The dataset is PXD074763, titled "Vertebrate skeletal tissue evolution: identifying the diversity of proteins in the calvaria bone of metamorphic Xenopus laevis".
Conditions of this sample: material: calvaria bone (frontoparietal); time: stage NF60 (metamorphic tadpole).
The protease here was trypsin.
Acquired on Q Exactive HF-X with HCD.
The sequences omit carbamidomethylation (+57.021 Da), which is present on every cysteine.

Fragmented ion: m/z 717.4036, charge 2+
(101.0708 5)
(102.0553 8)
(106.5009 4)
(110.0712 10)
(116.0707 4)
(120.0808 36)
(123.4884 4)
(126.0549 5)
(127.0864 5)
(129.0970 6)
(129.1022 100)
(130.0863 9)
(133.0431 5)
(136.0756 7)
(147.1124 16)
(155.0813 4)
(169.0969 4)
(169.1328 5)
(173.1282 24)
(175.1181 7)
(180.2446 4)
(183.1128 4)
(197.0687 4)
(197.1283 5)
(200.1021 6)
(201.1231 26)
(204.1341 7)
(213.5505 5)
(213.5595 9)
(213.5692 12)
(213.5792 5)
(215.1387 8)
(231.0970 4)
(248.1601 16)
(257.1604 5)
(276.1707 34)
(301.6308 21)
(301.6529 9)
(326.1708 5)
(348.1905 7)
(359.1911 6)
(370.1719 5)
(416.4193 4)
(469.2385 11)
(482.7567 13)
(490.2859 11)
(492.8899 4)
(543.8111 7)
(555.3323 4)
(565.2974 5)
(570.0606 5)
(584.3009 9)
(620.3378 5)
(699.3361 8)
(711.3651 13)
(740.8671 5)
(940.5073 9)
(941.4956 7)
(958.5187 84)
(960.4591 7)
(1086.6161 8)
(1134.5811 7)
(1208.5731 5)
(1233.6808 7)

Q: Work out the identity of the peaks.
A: 147.1124 -> y1 +K, 248.1601 -> y2 +T, 490.2859 -> y4 +LE, 958.5187 -> y9, 1086.6161 -> y10 +K, 543.8111 -> y10++, 1233.6808 -> y11 +F, 201.1231 -> b2 +SL, 348.1905 -> b3 +F, 129.1022 -> y1-H2O, 130.0863 -> y1-NH3, 359.1911 -> y3-H2O, 940.5073 -> y9-H2O, 941.4956 -> y9-NH3, 183.1128 -> b2-H2O, 555.3323 -> b5-H2O, 173.1282 -> a2, 370.1719 -> internal-PTNG, 469.2385 -> internal-PTNGV, 102.0553 -> imm E, 120.0808 -> imm F

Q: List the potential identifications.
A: SLFKPTNGVLETK
Reliability: 99%

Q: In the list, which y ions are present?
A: y1, y2, y4, y9, y10 and y11.

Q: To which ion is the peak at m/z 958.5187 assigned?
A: The annotation at m/z 958.5187 is y9, which stands for the last 9 residues (PTNGVLETK), charge 1+.

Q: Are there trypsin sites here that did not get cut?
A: No missed sites.

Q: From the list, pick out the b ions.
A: b2 and b3.